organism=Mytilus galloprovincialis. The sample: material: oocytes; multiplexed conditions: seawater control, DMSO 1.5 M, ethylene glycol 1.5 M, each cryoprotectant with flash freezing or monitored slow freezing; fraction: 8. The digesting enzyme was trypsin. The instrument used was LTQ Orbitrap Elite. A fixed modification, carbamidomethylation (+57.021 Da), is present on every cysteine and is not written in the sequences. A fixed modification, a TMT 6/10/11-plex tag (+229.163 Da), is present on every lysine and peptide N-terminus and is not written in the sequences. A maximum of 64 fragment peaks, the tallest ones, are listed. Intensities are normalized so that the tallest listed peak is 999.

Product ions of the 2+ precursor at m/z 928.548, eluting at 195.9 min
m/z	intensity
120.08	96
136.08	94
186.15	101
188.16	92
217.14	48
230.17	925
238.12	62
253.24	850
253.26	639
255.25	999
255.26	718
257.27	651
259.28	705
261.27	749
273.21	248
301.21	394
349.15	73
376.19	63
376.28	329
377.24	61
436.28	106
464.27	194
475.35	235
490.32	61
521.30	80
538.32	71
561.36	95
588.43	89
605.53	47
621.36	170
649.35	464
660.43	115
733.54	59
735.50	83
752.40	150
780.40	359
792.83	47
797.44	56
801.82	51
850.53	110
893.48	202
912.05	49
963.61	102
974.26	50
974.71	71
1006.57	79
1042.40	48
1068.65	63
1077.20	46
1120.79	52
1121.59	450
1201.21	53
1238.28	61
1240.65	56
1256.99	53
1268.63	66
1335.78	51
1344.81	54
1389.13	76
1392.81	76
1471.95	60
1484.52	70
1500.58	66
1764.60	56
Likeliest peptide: AYGQMLLDFIVK (confident)
Modified residues: only the fixed ones; Cleavages seen: 11 of 11; From protein: Terpene utilization protein AtuA (MGAL_10B037322, A0A8B6C4B4); Position in protein: 385-396; Organism: Mytilus galloprovincialis; Residues whose order the peaks leave open: none
Fragment assignments: 376.28 is y1, 475.35 is y2, 588.43 is y3, 735.50 is y4, 850.53 is y5, 963.61 is y6, 301.21 is b1, 464.27 is b2, 521.30 is b3, 649.35 is b4, 780.40 is b5, 893.48 is b6, 1006.57 is b7, 1121.59 is b8, 273.21 is a1, 436.28 is a2, 621.36 is a4, 752.40 is a5, 349.15 is internal YGQ, 376.19 is internal LDF, 120.08 is immonium F, 136.08 is immonium Y, 230.17 is intact tag